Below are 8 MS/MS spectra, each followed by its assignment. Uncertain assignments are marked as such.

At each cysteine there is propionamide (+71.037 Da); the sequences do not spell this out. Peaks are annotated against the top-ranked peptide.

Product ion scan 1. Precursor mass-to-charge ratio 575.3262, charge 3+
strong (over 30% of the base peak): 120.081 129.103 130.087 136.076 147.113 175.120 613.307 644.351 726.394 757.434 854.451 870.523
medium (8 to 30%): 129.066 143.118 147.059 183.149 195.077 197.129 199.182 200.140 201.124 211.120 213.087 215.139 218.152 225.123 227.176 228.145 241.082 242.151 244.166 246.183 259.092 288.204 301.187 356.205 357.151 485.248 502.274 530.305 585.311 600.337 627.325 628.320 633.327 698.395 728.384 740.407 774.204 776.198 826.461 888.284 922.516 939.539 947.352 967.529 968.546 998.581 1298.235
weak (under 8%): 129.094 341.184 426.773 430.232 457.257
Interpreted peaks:
  175.120 y(1)
  288.204 y(2)
  530.305 y(4)
  644.351 y(5)
  757.434 y(6)
  870.523 y(7)
  998.581 y(8)
  228.145 b(2)
  356.205 b(3)
  485.248 b(4)
  613.307 b(5)
  726.394 b(6)
  854.451 b(7)
  967.529 b(8)
  627.325 y(5)-NH3
  740.407 y(6)-NH3
  211.120 b(2)-NH3
  585.311 a(5)
  698.395 a(6)
  826.461 a(7)
  939.539 a(8)
  199.182 int. LI-CO
  227.176 int. LI
  242.151 int. QL
  357.151 int. NNQ
Best candidate: ARQEQLQLINNQLR [99%]

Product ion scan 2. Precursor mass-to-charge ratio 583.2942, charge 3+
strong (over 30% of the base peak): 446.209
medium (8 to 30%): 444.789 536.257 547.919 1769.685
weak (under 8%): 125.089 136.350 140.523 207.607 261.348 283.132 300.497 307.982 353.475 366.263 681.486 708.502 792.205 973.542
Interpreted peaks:
  446.209 b(5)
Best candidate: MAATAAAVVAEEDTELR [60%]

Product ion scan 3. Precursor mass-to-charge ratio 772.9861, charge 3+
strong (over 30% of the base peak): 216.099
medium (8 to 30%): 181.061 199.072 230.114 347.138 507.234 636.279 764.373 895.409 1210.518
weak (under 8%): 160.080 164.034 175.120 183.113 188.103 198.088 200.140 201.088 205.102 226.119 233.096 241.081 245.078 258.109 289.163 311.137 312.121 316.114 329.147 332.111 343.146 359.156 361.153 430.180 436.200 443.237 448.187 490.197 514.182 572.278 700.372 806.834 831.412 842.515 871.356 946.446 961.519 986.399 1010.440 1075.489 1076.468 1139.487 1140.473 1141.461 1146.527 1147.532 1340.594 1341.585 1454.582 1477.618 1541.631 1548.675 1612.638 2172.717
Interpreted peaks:
  175.120 y(1)
  289.163 y(2)
  436.200 y(3)
  507.234 y(4)
  636.279 y(5)
  764.373 y(6)
  895.409 y(7)
  1010.440 y(8)
  1139.487 y(9)
  1210.518 y(10)
  1454.582 y(12)
  1541.631 y(13)
  1612.638 y(14)
  806.834 y(14)^2
  871.356 y(15)^2
  216.099 b(2)
  347.138 b(3)
  448.187 b(4)
  443.237 y(4)-CH4SO
  572.278 y(5)-CH4SO
  700.372 y(6)-CH4SO
  831.412 y(7)-CH4SO
  946.446 y(8)-CH4SO
  1075.489 y(9)-CH4SO
  1146.527 y(10)-CH4SO
  1477.618 y(13)-CH4SO
  198.088 b(2)-H2O
  199.072 b(2)-NH3
  430.180 b(4)-H2O
  188.103 a(2)
  201.088 int. EA
  205.102 int. MT-CO
  230.114 int. TQ
  233.096 int. MT
  245.078 int. DE
  258.109 int. QE
  311.137 int. QEA-H2O
  316.114 int. DEA
  329.147 int. QEA
  332.111 int. SDE
  343.146 int. QMT-H2O
  359.156 int. TQE
  361.153 int. QMT
  490.197 int. MTQE
  1147.532 y(10)-CH4SO 13C
Best candidate: SQMTQEASDEAEDMKEAM[Oxidation]NR [99%]

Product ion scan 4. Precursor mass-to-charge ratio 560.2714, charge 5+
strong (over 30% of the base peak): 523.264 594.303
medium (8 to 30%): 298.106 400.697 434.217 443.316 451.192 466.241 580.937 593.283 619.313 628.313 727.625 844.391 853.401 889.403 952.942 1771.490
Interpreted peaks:
  466.241 y(3)
  523.264 y(4)
  594.303 y(5)
  434.217 b(5)
  400.697 b(9)^2
  853.401 b(17)^2
  952.942 b(19)^2
  844.391 b(17)-H2O^2
Best candidate: AGPAHAGHTAPM[Oxidation]RPSYSAQEGLAGYQR [90%]

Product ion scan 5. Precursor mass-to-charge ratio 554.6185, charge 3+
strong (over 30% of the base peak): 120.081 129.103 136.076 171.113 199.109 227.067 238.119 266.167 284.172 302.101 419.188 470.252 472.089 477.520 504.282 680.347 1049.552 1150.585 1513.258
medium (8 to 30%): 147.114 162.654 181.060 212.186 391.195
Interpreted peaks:
  147.114 y(1)
  284.172 y(2)
  470.252 y(3)
  1049.552 y(8)
  1150.585 y(9)
  302.101 b(3)
  129.103 y(1)-H2O
  227.067 b(2)-H2O
  171.113 int. GL
  199.109 int. PT
  120.081 Imm-F
  136.076 Imm-Y
Best candidate: EDGLPTGYLFVWHK [90%]

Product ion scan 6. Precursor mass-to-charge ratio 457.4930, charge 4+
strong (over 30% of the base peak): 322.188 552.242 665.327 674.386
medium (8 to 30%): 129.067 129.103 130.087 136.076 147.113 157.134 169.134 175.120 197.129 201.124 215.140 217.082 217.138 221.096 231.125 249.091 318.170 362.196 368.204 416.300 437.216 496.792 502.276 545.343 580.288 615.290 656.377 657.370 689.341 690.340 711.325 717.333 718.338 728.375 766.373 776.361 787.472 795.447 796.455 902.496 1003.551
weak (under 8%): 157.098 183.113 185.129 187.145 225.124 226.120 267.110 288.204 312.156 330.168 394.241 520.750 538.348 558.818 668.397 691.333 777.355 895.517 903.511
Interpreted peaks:
  175.120 y(1)
  728.375 y(6)
  1003.551 y(8)
  502.276 y(8)^2
  558.818 y(9)^2
  711.325 b(6)
  136.076 Imm-Y
Best candidate: EFIYASLKFSESLHR [90%]

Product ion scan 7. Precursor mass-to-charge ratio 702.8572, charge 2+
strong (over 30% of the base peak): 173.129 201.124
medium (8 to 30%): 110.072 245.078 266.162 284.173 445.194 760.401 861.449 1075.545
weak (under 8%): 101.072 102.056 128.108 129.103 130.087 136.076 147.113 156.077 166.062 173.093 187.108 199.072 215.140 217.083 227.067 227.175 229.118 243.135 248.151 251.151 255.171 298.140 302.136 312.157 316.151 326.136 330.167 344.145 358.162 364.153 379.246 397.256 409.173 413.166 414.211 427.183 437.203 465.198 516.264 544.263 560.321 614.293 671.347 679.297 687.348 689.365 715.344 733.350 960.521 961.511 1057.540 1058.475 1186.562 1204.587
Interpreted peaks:
  147.113 y(1)
  284.173 y(2)
  397.256 y(3)
  560.321 y(4)
  689.365 y(5)
  760.401 y(6)
  861.449 y(7)
  960.521 y(8)
  1075.545 y(9)
  1204.587 y(10)
  201.124 b(2)
  330.167 b(3)
  445.194 b(4)
  544.263 b(5)
  129.103 y(1)-H2O
  130.087 y(1)-NH3
  266.162 y(2)-H2O
  379.246 y(3)-H2O
  671.347 y(5)-H2O
  1057.540 y(9)-H2O
  312.157 b(3)-H2O
  427.183 b(4)-H2O
  173.129 a(2)
  516.264 a(5)
  173.093 int. TA
  215.140 int. LE-CO
  217.083 int. ED-CO
  227.067 int. ED-H2O
  243.135 int. LE
  245.078 int. ED
  251.151 int. IH
  298.140 int. DVT-H2O
  302.136 int. TAE
  316.151 int. DVT
  326.136 int. EDV-H2O
  344.145 int. EDV
  358.162 int. LED
  364.153 int. AEY
  465.198 int. TAEY
  102.056 Imm-E
  110.072 Imm-H
  136.076 Imm-Y
Best candidate: SLEDVTAEYIHK [99%]

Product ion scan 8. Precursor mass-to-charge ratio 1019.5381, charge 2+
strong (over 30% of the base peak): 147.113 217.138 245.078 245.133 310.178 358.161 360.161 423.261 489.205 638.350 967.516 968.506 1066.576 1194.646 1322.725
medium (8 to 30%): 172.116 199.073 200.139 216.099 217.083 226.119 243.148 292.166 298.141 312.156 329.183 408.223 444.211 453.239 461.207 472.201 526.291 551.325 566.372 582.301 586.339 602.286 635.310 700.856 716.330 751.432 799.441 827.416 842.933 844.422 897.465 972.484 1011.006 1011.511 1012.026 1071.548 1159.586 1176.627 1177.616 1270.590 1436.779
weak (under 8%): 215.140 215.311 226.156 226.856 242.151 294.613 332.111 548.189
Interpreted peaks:
  147.113 y(1)
  310.178 y(2)
  423.261 y(3)
  551.325 y(4)
  638.350 y(5)
  751.432 y(6)
  967.516 y(8)
  1066.576 y(9)
  1194.646 y(10)
  1322.725 y(11)
  1436.779 y(12)
  897.465 y(15)^2
  245.133 b(2)
  360.161 b(3)
  489.205 b(4)
  602.286 b(5)
  716.330 b(6)
  844.422 b(7)
  972.484 b(8)
  1071.548 b(9)
  700.856 b(12)^2
  292.166 y(2)-H2O
  1176.627 y(10)-H2O
  1177.616 y(10)-NH3
  1270.590 b(11)-NH3
  635.310 b(11)-H2O^2
  217.138 a(2)
  461.207 a(4)
  1011.006 parent-NH3^2
  199.073 int. SE-H2O
  216.099 int. SQ
  217.083 int. SE
  242.151 int. QL
  245.078 int. DE
  329.183 int. LSQ
  358.161 int. IDE
  444.211 int. QVSE
  472.201 int. DELN
  1011.511 parent-NH3^2 13C
Best candidate: MIDELNKQVSELSQLYK [99%]

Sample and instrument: The sample analysed here came from Homo sapiens. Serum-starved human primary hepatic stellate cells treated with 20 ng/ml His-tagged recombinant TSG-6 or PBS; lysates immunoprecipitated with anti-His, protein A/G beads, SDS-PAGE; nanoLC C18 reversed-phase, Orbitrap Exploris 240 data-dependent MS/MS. Experimental condition: material: primary hepatic stellate cells; treatment: vehicle (PBS); time: 1 h; extract: anti-His tag co-immunoprecipitation. Protease for the digest: trypsin. Fragmentation used: HCD.